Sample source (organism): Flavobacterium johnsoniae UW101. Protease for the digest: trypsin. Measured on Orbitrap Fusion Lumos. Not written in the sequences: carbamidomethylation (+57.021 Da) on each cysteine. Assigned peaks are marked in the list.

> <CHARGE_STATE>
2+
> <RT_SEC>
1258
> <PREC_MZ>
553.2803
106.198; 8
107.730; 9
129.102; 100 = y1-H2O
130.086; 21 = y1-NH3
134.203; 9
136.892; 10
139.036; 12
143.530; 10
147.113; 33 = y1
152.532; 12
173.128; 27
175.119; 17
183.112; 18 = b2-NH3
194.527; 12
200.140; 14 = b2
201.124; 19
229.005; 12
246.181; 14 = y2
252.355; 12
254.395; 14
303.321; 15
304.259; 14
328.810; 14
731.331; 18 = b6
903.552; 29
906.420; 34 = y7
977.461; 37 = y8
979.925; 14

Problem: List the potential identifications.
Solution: KAWETDEVK
Confidence: confident, 99%

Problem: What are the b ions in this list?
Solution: b2 and b6.

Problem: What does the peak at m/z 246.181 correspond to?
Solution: Assignment for m/z 246.181: y2, i.e. the last 2 residues (VK), charge 1+.